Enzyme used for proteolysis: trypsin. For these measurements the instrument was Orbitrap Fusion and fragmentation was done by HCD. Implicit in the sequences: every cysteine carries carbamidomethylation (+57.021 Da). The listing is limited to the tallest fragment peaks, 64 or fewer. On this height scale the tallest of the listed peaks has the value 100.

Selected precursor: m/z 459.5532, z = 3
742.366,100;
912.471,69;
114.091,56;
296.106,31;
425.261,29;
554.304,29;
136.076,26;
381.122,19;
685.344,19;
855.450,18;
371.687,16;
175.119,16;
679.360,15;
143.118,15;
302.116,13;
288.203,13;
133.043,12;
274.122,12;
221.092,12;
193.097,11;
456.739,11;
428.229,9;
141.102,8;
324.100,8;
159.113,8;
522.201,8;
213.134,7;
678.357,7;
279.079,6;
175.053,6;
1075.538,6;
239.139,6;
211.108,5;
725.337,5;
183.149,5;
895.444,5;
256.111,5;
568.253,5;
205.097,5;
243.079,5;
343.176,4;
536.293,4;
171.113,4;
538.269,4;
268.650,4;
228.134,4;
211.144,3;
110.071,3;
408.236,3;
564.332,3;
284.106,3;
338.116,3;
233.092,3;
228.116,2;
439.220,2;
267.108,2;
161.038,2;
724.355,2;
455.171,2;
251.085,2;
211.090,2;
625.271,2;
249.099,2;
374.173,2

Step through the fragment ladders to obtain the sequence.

Precursor m/z = 459.5532, charge = 3+, neutral mass = 1375.638 Da.

y ladder, starting at 19.018 for water plus a proton, read from the C-terminus:
y1 175.119: +156.101 = R
y2 288.203: +113.084 = L/I
y3 425.261: +137.058 = H
y4 554.304: +129.043 = E
y5 685.344: +131.040 = M
y6 742.366: +57.022 = G
y7 855.450: +113.084 = L/I
y8 912.471: +57.021 = G
y9 1075.538: +163.067 = Y
The last y ion falls 301.11 short of MH+, which corresponds to possibly D + W (order not shown)

b series read N-terminus first; origin at a proton (1.007):
b2 302.116: +301.109 = possibly D + W (order not shown)
b4 522.201: +220.085 = possibly G + Y (order not shown)

Reading, N- to C-terminus: {301.109}YGLGMEHLR (unresolved stretches are given as masses). L stands for leucine or isoleucine, which have the same mass.

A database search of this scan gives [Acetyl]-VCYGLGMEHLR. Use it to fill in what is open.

[Acetyl]-VC[Carbamidomethyl] weighs 301.110, for the gap of 301.109.
The whole peptide comes to 1375.638 Da, against 1375.638 measured.

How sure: 90%
Matched peaks:
110.071 imm(H)
114.091 a1
133.043 imm(C(cam))
136.076 imm(Y)
143.118 int GL-CO
171.113 int GL
175.119 y1
193.097 int YG-CO
213.134 y3^2
221.092 int YG
228.134 int GLG
249.099 int EH-H2O
267.108 int EH
268.650 y4-H2O^2
274.122 a2
284.106 b2-H2O
288.203 y2
296.106 int CY-CO
302.116 b2
324.100 int CY
343.176 y5^2
371.687 y6^2
381.122 int CYG
408.236 y3-NH3
425.261 y3
428.229 y7^2
455.171 int GMEH
456.739 y8^2
522.201 b4
536.293 y4-H2O
538.269 y9^2
554.304 y4
685.344 y5
724.355 y6-H2O
725.337 y6-NH3
742.366 y6
855.450 y7
895.444 y8-NH3
912.471 y8
1075.538 y9